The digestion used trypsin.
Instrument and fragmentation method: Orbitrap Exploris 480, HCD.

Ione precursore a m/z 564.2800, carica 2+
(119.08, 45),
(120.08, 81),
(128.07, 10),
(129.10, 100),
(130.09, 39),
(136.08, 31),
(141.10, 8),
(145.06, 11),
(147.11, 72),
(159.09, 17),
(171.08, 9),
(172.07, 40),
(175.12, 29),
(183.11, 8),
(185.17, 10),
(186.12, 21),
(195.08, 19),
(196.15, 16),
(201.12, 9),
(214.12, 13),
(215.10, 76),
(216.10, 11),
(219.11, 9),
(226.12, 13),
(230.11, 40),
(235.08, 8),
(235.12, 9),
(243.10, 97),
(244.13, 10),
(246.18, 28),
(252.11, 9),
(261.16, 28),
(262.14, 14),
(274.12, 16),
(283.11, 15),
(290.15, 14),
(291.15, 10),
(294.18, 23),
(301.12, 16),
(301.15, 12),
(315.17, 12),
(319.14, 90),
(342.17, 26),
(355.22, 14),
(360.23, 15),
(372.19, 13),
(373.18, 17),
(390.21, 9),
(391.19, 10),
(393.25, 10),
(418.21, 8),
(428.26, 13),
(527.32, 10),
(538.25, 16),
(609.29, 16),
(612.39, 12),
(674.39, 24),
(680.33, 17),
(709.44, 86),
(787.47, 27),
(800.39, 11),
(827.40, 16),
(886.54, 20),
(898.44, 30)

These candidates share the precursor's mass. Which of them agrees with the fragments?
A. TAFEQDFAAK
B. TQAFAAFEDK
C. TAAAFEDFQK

The answer is B, TQAFAAFEDK.

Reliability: very likely, 90%
Matched peaks:
  120.08 imm. F
  129.10 y1-H2O
  130.09 y1-NH3
  147.11 y1
  230.11 b2
  244.13 y2-H2O
  262.14 y2
  290.15 int(AFA)
  301.15 b3
  391.19 y3
  538.25 y4
  609.29 y5
  680.33 y6
  827.40 y7
  898.44 y8